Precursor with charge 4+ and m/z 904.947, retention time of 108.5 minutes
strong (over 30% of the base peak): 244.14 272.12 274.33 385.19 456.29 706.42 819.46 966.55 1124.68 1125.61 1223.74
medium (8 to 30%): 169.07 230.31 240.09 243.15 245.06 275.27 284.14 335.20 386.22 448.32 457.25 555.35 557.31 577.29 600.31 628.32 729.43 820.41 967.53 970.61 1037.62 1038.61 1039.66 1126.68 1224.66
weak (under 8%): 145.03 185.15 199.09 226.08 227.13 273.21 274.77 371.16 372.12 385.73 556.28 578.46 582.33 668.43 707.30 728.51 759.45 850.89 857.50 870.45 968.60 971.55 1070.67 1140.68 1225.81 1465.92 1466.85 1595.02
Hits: {"(+57.02)-DVLAVIEKPTGSEQPAGC(+57.02)LENQVSAFLEEIC(+57.02)R": 0.70, "D(+57.02)VLAVIEKPTGSEQPAGC(+57.02)LENQVSAFLEEIC(+57.02)R": 0.05}
These differ only in where the modification sits.
Precursor neutral mass: 3615.759 Da
Identified fragments (best match): 145.03 is a1, 244.14 is a2, 272.12 is b2, 335.20 is y2, 385.19 is b3, 448.32 is y3, 456.29 is b4, 457.25 is b4+i, 555.35 is b5, 556.28 is b5+i, 577.29 is y4, 578.46 is y4+i, 668.43 is b6, 706.42 is y5, 707.30 is y5+i, 819.46 is y6, 820.41 is y6+i, 966.55 is y7, 967.53 is y7+i, 1037.62 is y8, 1038.61 is y8+i, 1124.68 is y9, 1125.61 is y9+i, 1223.74 is y10, 1224.66 is y10+i

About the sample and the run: The digestion used trypsin. The peptide ions were fragmented by HCD. Fragment masses are of low resolution, good to about 0.5 m/z.